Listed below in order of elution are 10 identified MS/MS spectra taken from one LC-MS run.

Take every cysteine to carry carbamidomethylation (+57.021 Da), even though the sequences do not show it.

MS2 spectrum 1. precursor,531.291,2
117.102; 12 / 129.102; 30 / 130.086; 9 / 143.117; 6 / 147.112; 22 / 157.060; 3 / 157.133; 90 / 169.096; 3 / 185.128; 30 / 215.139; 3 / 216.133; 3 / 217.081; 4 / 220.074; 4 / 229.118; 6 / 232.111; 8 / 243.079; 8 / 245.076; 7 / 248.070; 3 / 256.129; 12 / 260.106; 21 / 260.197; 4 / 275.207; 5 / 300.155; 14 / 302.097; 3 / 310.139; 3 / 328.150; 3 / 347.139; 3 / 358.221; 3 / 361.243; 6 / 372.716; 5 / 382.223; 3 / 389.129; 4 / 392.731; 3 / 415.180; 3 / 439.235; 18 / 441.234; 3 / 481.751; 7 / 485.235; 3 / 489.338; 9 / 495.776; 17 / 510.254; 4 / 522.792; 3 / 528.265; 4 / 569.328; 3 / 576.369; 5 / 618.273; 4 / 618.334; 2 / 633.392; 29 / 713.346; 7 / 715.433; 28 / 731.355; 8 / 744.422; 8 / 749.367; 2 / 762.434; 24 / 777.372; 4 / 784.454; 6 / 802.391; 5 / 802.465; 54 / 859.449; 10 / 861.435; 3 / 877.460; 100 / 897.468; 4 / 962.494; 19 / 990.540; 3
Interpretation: ALDEGSKTIK, probability 0.99
Theoretical neutral mass: 1060.5764 Da
Explained intensity: 64%
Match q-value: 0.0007
Matched peaks:
- y1 +K, 147.11
- y2 +I, 260.20
- y3 +T, 361.24
- y4 +K, 489.34
- y5 +S, 576.37
- y6 +G, 633.39
- y7 +E, 762.43
- y8 +D, 877.46
- y8++, 439.24
- y9 +L, 990.54
- y9++, 495.78
- b2 +AL, 185.13
- b3 +D, 300.16
- b8, 802.39
- y1-H2O, 129.10
- y1-NH3, 130.09
- y7-H2O, 744.42
- y7-H2O++, 372.72
- y8-H2O, 859.45
- b9-H2O, 897.47
- a2, 157.13
- int TI, 215.14
- int SK, 216.13
- int DE-CO, 217.08
- int LD, 229.12
- int DE, 245.08
- int DEG, 302.10
- int DEGS, 389.13
- int LDEG, 415.18
Likely also present: VCSPETLKK/2 at m/z 531.28, with b2 260.11, y2 275.21, b3 347.14, y6 715.43, y7 802.47, y8 962.49

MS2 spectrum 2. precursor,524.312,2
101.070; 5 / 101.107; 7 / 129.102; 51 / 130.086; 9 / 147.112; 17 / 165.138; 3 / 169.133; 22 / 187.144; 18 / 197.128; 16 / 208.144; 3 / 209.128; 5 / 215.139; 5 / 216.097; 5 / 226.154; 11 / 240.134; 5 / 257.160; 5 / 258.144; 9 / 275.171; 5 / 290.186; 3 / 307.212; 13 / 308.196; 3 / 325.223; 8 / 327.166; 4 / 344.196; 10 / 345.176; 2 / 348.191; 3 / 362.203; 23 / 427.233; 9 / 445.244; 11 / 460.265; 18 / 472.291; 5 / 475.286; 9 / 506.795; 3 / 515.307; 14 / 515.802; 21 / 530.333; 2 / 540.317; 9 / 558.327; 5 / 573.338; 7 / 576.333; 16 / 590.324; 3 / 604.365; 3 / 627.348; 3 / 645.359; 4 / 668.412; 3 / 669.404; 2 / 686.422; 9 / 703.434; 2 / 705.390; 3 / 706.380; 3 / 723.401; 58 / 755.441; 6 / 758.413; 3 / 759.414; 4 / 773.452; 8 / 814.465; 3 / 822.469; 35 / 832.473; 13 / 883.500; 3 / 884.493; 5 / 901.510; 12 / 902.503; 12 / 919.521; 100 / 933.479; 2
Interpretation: KPVFTISQK, probability 0.99
Theoretical neutral mass: 1046.6124 Da
Explained intensity: 89%
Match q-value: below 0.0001
Matched peaks:
- y1 +K, 147.11
- y2 +Q, 275.17
- y3 +S, 362.20
- y4 +I, 475.29
- y5 +T, 576.33
- y6 +F, 723.40
- y7 +V, 822.47
- y8 +P, 919.52
- y8++, 460.27
- b2 +KP, 226.15
- b3 +V, 325.22
- b4 +F, 472.29
- b5 +T, 573.34
- b6 +I, 686.42
- b7 +S, 773.45
- b8 +Q, 901.51
- y1-H2O, 129.10
- y1-NH3, 130.09
- y2-H2O, 257.16
- y2-NH3, 258.14
- y3-H2O, 344.20
- y3-NH3, 345.18
- y5-H2O, 558.33
- y6-H2O, 705.39
- y6-NH3, 706.38
- y8-NH3, 902.50
- b2-H2O, 208.14
- b2-NH3, 209.13
- b3-H2O, 307.21
- b3-NH3, 308.20
- b6-H2O, 668.41
- b7-H2O, 755.44
- b8-H2O, 883.50
- b8-NH3, 884.49
- a1, 101.11
- p-H2O++, 515.31
- p-NH3++, 515.80
- int PV-CO, 169.13
- int TI-CO, 187.14
- int PV, 197.13
- int TI, 215.14
- int SQ, 216.10
- int VFT, 348.19
- int PVFT, 445.24
- int PVFTIS, 645.36
- imm(Q), 101.07

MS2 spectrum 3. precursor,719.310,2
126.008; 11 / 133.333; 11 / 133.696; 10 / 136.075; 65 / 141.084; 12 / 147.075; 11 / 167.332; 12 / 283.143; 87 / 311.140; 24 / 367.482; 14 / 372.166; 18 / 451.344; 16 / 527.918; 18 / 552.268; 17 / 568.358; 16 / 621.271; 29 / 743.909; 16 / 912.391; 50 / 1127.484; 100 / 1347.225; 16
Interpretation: FYSQYQTDEEK, probability 0.90
Theoretical neutral mass: 1436.6096 Da
Explained intensity: 64%
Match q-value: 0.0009
Matched peaks:
- y5, 621.27
- y7 +YQ, 912.39
- y9 +SQ, 1127.48
- b2 +FY, 311.14
- a2, 283.14
- imm(Y), 136.08

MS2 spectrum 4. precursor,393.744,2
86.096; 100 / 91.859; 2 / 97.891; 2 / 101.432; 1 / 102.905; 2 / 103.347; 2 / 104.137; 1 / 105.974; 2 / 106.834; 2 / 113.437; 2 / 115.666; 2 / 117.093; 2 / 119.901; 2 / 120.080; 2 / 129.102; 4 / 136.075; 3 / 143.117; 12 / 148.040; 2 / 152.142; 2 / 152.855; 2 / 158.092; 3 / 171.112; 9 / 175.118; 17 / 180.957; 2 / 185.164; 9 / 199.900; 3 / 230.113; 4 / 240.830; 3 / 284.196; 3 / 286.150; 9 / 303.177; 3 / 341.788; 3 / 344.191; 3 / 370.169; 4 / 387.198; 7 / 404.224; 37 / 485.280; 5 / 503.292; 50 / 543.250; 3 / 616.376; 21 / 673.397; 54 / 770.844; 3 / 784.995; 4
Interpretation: LGIVTQR, probability 0.99
Theoretical neutral mass: 785.4759 Da
Explained intensity: 82%
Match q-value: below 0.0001
Matched peaks:
- y1 +R, 175.12
- y2 +Q, 303.18
- y3 +T, 404.22
- y4 +V, 503.29
- y5 +I, 616.38
- y6 +G, 673.40
- b2 +LG, 171.11
- b3 +I, 284.20
- y1-NH3, 158.09
- y2-NH3, 286.15
- y3-NH3, 387.20
- y4-H2O, 485.28
- a2, 143.12
- int TQ, 230.11
- imm(L/I), 86.10

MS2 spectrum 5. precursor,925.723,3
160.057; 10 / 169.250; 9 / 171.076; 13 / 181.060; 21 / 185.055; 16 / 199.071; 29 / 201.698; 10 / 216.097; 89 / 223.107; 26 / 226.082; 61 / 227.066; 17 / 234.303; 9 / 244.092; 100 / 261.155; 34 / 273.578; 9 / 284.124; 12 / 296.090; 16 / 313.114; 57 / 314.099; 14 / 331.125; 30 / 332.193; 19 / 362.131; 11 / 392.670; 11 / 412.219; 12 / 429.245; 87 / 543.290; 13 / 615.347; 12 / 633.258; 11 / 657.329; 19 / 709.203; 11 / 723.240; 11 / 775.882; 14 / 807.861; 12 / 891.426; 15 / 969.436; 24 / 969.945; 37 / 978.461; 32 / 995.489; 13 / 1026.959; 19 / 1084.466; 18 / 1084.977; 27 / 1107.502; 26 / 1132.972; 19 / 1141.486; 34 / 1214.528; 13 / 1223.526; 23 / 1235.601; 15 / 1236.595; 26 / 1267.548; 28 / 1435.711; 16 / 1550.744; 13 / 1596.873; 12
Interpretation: NESYNDDSGQDDSLKESSFNNPANK, probability 0.99
Theoretical neutral mass: 2774.1540 Da
Explained intensity: 70%
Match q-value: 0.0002
Matched peaks:
- y2 +NK, 261.16
- y3 +A, 332.19
- y4 +P, 429.25
- y5 +N, 543.29
- y6 +N, 657.33
- y8 +SF, 891.43
- y9 +S, 978.46
- y10 +E, 1107.50
- y11 +K, 1235.60
- y13 +SL, 1435.71
- y14 +D, 1550.74
- y14++, 775.88
- y18++, 969.44
- y19++ +D, 1026.96
- y20++ +D, 1084.47
- y21++ +N, 1141.49
- b2 +NE, 244.09
- b3 +S, 331.13
- y4-NH3, 412.22
- y21-NH3++, 1132.97
- b2-H2O, 226.08
- b2-NH3, 227.07
- b3-H2O, 313.11
- b3-NH3, 314.10
- a2, 216.10
- y18++ 13C, 969.95
- y20++ 13C, 1084.98

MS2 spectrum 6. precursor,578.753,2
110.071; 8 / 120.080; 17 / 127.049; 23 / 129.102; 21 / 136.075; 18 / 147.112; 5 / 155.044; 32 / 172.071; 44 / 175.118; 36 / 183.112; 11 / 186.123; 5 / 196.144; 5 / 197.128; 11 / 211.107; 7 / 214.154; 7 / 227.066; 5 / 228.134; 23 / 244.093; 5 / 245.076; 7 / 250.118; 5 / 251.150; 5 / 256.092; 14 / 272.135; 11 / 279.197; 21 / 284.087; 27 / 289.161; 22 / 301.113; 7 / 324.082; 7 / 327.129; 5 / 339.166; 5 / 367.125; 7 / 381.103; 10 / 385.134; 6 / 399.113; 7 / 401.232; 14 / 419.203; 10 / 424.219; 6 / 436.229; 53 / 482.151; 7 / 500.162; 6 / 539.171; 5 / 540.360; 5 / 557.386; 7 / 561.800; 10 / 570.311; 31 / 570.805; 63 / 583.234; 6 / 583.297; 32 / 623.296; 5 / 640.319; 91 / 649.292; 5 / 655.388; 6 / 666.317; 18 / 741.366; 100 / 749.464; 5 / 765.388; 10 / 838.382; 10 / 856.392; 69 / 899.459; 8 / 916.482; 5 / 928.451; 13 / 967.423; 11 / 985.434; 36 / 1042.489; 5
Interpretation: GNEDTGFFNR, probability 0.99
Theoretical neutral mass: 1155.4945 Da
Explained intensity: 58%
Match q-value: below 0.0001
Matched peaks:
- y1 +R, 175.12
- y2 +N, 289.16
- y3 +F, 436.23
- y4 +F, 583.30
- y5 +G, 640.32
- y6 +T, 741.37
- y7 +D, 856.39
- y8 +E, 985.43
- b2 +GN, 172.07
- b3 +E, 301.11
- y2-NH3, 272.14
- y3-NH3, 419.20
- y5-NH3, 623.30
- y7-H2O, 838.38
- y8-H2O, 967.42
- b2-NH3, 155.04
- b3-NH3, 284.09
- b4-NH3, 399.11
- b5-NH3, 500.16
- int ED-H2O, 227.07
- int NE, 244.09
- int ED, 245.08
- imm(F), 120.08

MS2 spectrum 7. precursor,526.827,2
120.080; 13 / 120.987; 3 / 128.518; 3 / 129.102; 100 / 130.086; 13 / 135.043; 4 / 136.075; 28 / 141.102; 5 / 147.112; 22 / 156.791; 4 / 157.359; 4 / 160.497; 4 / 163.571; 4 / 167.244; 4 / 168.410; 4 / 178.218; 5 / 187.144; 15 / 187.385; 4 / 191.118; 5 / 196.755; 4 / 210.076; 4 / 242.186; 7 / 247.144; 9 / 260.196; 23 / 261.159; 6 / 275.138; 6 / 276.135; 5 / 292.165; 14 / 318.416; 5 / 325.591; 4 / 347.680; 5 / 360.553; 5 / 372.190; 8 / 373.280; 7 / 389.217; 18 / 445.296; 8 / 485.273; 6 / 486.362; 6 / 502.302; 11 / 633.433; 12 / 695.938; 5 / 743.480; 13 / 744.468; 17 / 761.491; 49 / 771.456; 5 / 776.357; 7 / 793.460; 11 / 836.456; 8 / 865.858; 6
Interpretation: YKQFLIIK, probability 0.99
Theoretical neutral mass: 1051.6430 Da
Explained intensity: 70%
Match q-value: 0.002
Matched peaks:
- y1 +K, 147.11
- y2 +I, 260.20
- y3 +I, 373.28
- y4 +L, 486.36
- y5 +F, 633.43
- y6 +Q, 761.49
- y7++ +K, 445.30
- b2 +YK, 292.17
- b6, 793.46
- y1-H2O, 129.10
- y1-NH3, 130.09
- y2-H2O, 242.19
- y6-NH3, 744.47
- b2-NH3, 275.14
- int FL, 261.16
- int QF, 276.14
- int QFL, 389.22
- int QFLI, 502.30
- imm(F), 120.08
- imm(Y), 136.08

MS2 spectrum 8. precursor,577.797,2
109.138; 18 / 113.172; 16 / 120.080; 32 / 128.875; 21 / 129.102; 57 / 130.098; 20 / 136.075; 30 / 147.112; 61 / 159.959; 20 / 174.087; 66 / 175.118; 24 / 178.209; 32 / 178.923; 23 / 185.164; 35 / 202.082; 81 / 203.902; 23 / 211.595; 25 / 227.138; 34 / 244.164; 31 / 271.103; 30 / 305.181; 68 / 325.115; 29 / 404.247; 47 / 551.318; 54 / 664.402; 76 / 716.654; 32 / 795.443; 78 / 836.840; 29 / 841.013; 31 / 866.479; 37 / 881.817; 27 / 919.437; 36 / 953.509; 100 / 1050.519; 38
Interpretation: NSSAMLFVSAK, probability 0.99
Theoretical neutral mass: 1153.5801 Da
Explained intensity: 60%
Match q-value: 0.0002
Matched peaks:
- y1 +K, 147.11
- y3 +SA, 305.18
- y4 +V, 404.25
- y5 +F, 551.32
- y6 +L, 664.40
- y7 +M, 795.44
- y8 +A, 866.48
- y9 +S, 953.51
- b2 +NS, 202.08
- y1-H2O, 129.10
- b3-H2O, 271.10
- b9-H2O, 919.44
- a2, 174.09
- imm(F), 120.08

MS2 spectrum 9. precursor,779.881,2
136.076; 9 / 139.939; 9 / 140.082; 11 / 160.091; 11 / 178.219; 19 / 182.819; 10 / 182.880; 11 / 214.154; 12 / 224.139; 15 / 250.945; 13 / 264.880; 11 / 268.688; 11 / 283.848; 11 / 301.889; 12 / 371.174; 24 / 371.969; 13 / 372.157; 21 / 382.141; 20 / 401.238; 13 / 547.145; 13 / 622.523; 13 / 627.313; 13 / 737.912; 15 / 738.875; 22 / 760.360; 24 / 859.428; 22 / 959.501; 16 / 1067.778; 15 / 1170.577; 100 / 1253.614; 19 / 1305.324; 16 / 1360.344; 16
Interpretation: QIM[Oxidation]PDVVSSFTYR, probability 0.90
Theoretical neutral mass: 1557.7497 Da
Explained intensity: 44%
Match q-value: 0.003
Matched peaks:
- y6, 760.36
- y7 +V, 859.43
- y10 +PDV, 1170.58
- y11-CH4SO, 1253.61
- b2-H2O, 224.14
- b3-H2O, 371.17
- b3-NH3, 372.16
- a2, 214.15
- imm(Y), 136.08

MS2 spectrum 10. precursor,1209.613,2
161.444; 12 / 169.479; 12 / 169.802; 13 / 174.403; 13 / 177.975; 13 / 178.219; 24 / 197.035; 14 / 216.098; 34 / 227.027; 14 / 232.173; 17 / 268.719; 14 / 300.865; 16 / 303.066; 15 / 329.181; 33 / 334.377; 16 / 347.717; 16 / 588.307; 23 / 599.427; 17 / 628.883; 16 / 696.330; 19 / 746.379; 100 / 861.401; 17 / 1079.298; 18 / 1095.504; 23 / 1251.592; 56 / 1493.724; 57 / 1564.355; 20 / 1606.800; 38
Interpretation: NTLVNGGGVILEGVYADGTPNTTR, probability 0.90
Theoretical neutral mass: 2417.2187 Da
Explained intensity: 59%
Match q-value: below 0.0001
Matched peaks:
- y5, 588.31
- y7 +GT, 746.38
- y8 +D, 861.40
- y10 +YA, 1095.50
- y12 +GV, 1251.59
- y14 +LE, 1493.72
- y15 +I, 1606.80
- b2 +NT, 216.10
- b3 +L, 329.18
- b8-NH3, 696.33

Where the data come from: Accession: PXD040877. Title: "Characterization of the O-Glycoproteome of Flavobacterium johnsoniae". organism=Flavobacterium johnsoniae UW101. Digest: trypsin. The mass spectrometer used for acquisition was Orbitrap Fusion Lumos.